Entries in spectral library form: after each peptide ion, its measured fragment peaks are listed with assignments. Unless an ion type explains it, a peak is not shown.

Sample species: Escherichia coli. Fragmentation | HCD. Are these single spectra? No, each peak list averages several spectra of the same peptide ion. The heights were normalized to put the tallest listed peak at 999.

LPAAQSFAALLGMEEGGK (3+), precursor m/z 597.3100
101.072 31 [Imm-Q]
102.055 56 [Imm-E]
104.053 68 [Imm-M]
120.081 267 [Imm-F]
129.103 224 [y1-H2O]
130.087 52 [y1-NH3]
143.118 48 [int. LG-CO]
147.113 110 [y1]
157.134 67 [int. AL-CO]
161.075 44 [int. GM-CO]
169.097 42 [int. PA]
171.113 75 [int. LG]
183.150 38 [a2]
185.129 47 [int. AL]
186.124 34 [y2-H2O]
189.070 59 [int. GM]
199.181 66 [int. LL-CO]
204.135 77 [y2]
211.144 38 [b2]
227.176 30 [int. LL]
240.135 62 [int. PAA]
259.093 34 [int. EE]
261.156 301 [y3]
318.112 34 [int. GME]
368.193 201 [int. PAAQ]
372.189 97 [y4-H2O]
390.199 185 [y4]
455.226 36 [int. PAAQS]
481.278 52 [b5]
501.230 70 [y5-H2O]
519.242 149 [y5]
550.299 46 [b6-H2O]
568.311 70 [b6]
602.294 36 [int. PAAQSF]
650.282 153 [y6]
689.294 35 [y7-H2O]
707.304 999 [y7]
715.378 92 [b7]
786.415 209 [b8]
820.388 361 [y8]
829.458 47 [a9]
839.439 56 [b9-H2O]
857.449 336 [b9]
933.473 68 [y9]
970.538 85 [b10]
1004.510 33 [y10]
Conf.: 0.99

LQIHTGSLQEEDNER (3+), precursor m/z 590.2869
158.092 75 [y1-NH3]
175.119 563 [y1]
225.123 96 [b2-NH3]
242.150 332 [b2]
418.204 507 [y3]
492.292 93 [b4]
533.230 539 [y4]
644.262 90 [y5-H2O]
650.362 77 [b6]
662.273 692 [y5]
719.381 366 [b7-H2O]
773.305 180 [y6-H2O]
791.316 999 [y6]
832.466 227 [b8-H2O]
850.476 141 [b8]
902.346 337 [y7-NH3]
919.371 210 [y7]
Conf.: 0.99

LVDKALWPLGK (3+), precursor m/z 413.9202
86.097 999 [Imm-L/I]
129.103 356 [y1-H2O]
130.087 48 [y1-NH3]
147.113 86 [y1]
157.134 177 [int. AL-CO]
159.092 515 [Imm-W]
183.150 160 [int. PL-CO]
185.129 61 [int. AL]
185.165 349 [a2]
186.124 70 [y2-H2O]
187.108 31 [y2-NH3]
204.135 301 [y2]
207.640 140 [y4^2+]
211.145 76 [int. PL]
213.160 102 [b2]
244.130 93 [int. DK]
268.166 45 [int. PLG]
315.167 50 [int. DKA]
317.219 115 [y3]
396.266 33 [y4-H2O]
428.252 41 [int. DKAL]
456.789 61 [y8^2+]
509.309 27 [b5-H2O]
514.302 63 [y9^2+]
563.836 44 [y10^2+]
600.353 98 [y5]
640.403 61 [b6]
784.473 112 [y7]
Conf.: 0.99